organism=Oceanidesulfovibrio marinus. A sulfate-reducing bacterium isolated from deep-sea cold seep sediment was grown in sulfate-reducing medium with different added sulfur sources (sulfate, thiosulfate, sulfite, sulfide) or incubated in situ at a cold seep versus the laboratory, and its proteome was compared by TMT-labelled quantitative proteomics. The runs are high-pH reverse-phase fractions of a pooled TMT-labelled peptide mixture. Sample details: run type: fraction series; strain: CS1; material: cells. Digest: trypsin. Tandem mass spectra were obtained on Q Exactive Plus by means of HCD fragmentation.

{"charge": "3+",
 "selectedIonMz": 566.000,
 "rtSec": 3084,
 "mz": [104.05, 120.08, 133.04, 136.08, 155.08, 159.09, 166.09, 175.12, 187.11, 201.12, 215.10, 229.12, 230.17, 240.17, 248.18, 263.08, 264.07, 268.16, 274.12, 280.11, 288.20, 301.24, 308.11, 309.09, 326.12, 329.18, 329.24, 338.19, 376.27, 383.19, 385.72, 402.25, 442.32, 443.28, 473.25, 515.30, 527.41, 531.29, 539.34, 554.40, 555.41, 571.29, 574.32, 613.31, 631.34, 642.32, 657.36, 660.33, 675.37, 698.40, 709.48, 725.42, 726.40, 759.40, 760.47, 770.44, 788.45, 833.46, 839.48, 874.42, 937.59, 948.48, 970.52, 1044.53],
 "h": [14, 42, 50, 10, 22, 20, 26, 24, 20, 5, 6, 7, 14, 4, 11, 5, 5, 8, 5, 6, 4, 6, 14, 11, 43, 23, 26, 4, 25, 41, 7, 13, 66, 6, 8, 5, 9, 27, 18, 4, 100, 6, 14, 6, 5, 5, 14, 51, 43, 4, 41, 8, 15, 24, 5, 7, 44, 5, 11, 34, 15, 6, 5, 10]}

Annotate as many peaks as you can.
555.41 (b3), 442.32 (b2), 660.33 (y5), 675.37 (y12-H2O++), 383.19 (internal PGLD), 709.48 (b5), 874.42 (y7), 531.29 (y4), 329.24 (b1), 759.40 (y6), 175.12 (y1), 155.08 (internal PG), 187.11 (internal DV-CO), 937.59 (b7), 230.17 (intact tag), 402.25 (y3), 1044.53 (y9), 527.41 (a3), 268.16 (internal IPG), 229.12 (internal LD), 301.24 (a1), 571.29 (y10++), 215.10 (internal DV), 201.12 (internal LD-CO), 642.32 (y5-H2O), 288.20 (y2)

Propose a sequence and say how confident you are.
* (+229.16)-VLIPGLDVEENIR [0.99]

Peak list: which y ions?
y1, y2, y3, y4, y5, y6, y7, y9 and y10.

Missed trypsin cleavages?
Missed cleavages: none.

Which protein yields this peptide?
Uncharacterized protein (DQK91_20435, A0A6P1ZC89), residues 364 to 376; number of other genes with the same peptide: 1.

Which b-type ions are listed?
b1, b2, b3, b5 and b7.